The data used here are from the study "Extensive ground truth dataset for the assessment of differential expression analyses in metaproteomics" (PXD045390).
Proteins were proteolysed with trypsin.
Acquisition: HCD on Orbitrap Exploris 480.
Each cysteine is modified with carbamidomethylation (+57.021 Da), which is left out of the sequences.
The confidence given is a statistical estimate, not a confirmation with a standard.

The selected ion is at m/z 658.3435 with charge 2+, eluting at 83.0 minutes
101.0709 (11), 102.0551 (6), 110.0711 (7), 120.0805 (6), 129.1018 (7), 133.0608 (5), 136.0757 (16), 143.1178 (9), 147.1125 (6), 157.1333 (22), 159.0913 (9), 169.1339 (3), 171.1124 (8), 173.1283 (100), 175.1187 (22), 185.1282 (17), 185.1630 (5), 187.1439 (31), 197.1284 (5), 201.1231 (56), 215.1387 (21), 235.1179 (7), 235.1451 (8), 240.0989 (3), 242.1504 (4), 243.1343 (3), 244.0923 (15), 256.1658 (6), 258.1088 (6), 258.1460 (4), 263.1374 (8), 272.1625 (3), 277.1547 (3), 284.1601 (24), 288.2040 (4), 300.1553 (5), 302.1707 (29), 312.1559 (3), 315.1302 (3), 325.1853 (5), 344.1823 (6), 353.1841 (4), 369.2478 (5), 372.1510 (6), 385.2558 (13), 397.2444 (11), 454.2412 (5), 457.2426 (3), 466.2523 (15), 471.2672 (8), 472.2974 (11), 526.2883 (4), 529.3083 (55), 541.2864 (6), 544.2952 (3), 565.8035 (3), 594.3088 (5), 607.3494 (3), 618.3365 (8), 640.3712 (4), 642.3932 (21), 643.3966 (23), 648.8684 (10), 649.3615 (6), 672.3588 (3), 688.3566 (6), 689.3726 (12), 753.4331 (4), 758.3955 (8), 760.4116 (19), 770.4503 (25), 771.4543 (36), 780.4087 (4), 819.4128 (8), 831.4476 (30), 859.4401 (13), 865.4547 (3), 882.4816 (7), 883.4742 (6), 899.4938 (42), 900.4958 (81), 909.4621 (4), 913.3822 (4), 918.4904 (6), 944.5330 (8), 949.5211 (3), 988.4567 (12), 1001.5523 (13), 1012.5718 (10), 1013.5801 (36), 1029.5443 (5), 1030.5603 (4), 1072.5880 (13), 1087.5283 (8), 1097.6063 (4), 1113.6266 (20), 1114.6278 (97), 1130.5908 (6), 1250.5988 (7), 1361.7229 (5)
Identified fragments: 175.1187 = y1 +R; 471.2672 = y4 +PQA; 618.3365 = y5 +F; 689.3726 = y6 +A; 760.4116 = y7 +A; 831.4476 = y8 +A; 944.5330 = y9 +L; 1001.5523 = y10 +G; 1072.5880 = y11 +A; 244.0923 = b2 +DQ; 315.1302 = b3 +A; 372.1510 = b4 +G; 454.2412 = y4-17; 101.0709 = imm. Q; 120.0805 = imm. F
Best match: DQAGLAAAFPQAR (0.90)
Modifications: none | Elemental formula: C57H90N18O18 | Calculated mass: 1314.6680 Da | Backbone bonds with an ion: 9 of 12 | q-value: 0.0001 | Precursor neutral mass: 1314.672 Da
Another precursor seems to contribute: TVTIEQIGSPIR (2+), giving 201.1231 = b2; 288.2040 = y2; 302.1707 = b3; 385.2558 = y3; 529.3083 = y5; 544.2952 = b5; 642.3932 = y6; 672.3588 = b6; 770.4503 = y7; 899.4938 = y8; 1012.5718 = y9; 1113.6266 = y10